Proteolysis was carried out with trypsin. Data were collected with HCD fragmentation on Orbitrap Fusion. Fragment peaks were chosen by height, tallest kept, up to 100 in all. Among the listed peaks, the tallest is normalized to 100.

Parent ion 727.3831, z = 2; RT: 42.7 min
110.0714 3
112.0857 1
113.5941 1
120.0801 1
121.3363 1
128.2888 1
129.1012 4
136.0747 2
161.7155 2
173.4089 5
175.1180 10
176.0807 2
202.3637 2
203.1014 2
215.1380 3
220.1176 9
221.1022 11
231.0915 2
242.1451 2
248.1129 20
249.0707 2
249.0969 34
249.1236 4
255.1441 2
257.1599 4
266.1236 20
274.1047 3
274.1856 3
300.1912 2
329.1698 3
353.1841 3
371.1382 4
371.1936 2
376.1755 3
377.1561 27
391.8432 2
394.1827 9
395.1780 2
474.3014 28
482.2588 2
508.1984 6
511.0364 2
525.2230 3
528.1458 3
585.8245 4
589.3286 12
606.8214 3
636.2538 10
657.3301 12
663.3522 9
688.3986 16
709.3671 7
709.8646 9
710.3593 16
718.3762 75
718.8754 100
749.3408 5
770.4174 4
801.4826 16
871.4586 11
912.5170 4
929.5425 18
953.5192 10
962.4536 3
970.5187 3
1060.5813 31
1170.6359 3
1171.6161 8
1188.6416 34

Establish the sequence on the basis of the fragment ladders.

Given a precursor m/z of 727.3831 and a charge of 2+, the neutral mass equals 1452.752 Da.

y ions: C-terminus first, starting mass water plus a proton (19.018):
y1 175.1180: +156.1002 = R
y2 274.1856: +99.0676 = V
y4 474.3014: +200.1158 = a gap consistent with L/I + S, or T + V
y5 589.3286: +115.0272 = D
y6 688.3986: +99.0700 = V
y7 801.4826: +113.0840 = L/I
y8 929.5425: +128.0599 = Q
y9 1060.5813: +131.0388 = M
y10 1188.6416: +128.0603 = Q
End of the y ladder to MH+: 265.12 = a gap consistent with H + Q

From the N-terminus, the b series, with one proton (1.007) as its origin:
b2 266.1236: +265.1163 = a gap consistent with H + Q
b3 394.1827: +128.0591 = Q
b4 525.2230: +131.0403 = M

Result: (265.1163 Da)QMQLVD(200.1158 Da)VR, incomplete where a mass is shown. L = Leu or Ile.

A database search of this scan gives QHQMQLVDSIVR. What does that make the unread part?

265.1163 Da is QH, whose residues add up to 265.117.
200.1158 Da is SI, whose residues add up to 200.116.
Calculated mass 1452.751 Da; observed 1452.752 Da.

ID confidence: firm, 99%
Peak assignments: 110.0714 -> immonium H, 112.0857 -> immonium R-NH3, 175.1180 -> y1, 248.1129 -> b2-H2O, 249.0969 -> b2-NH3, 257.1599 -> y2-NH3, 266.1236 -> b2, 274.1856 -> y2, 300.1912 -> internal SIV, 376.1755 -> b3-H2O, 377.1561 -> b3-NH3, 394.1827 -> b3, 474.3014 -> y4, 508.1984 -> b4-NH3, 525.2230 -> b4, 589.3286 -> y5, 636.2538 -> b5-NH3, 663.3522 -> y11++, 688.3986 -> y6, 718.3762 -> p-H2O++, 718.8754 -> p-NH3++, 749.3408 -> b6-NH3, 801.4826 -> y7, 912.5170 -> y8-NH3, 929.5425 -> y8, 962.4536 -> b8-H2O, 1060.5813 -> y9, 1170.6359 -> y10-H2O, 1171.6161 -> y10-NH3, 1188.6416 -> y10